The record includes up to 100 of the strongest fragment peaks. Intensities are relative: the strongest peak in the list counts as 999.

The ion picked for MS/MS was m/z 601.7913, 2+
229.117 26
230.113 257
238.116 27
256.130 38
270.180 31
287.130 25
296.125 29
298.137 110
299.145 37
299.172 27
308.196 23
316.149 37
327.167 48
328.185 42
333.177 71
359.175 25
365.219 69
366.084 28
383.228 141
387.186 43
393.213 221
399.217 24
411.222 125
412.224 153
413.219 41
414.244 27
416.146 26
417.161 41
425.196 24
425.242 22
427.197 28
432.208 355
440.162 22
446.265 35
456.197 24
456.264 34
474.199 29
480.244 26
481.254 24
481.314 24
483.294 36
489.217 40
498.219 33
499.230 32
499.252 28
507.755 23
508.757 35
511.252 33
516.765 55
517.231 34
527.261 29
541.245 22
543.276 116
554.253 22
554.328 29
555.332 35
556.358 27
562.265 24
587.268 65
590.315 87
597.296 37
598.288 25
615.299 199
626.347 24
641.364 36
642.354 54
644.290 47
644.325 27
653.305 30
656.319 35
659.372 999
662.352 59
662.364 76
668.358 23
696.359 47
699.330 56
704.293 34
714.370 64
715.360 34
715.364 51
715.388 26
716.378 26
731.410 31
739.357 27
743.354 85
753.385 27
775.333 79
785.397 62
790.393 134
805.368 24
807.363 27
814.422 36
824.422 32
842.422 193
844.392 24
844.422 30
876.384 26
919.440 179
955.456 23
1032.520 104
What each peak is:
230.113 y2
489.217 y5
270.180 b3
399.217 b4
615.299 b6
714.370 b7
785.397 b8
842.422 b9
597.296 b6-H2O
696.359 b7-H2O
824.422 b9-H2O
955.456 b10-H2O
814.422 a9
ID: VVAETDVAGMPN - confident, 99%
Formula: C50H83N13O19S
Mass error: +2.6 ppm
Matched intensity: 16%
Bonds covered: 7 of 11
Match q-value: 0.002
From protein: 6-phosphogluconolactonase (CHGG_04629, Q2H0R7)
Residues whose order the peaks leave open: V1-A3, T5-D6, P11-N12

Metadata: Sample origin: Chaetomium globosum. Experimental condition: material: secretome; medium: Mandels medium with 10 g/L arabinoxylan; extract: streptavidin bead pull-down, tryptic digest. Digestion of the proteins employed trypsin. What were the spectra measured on? timsTOF HT.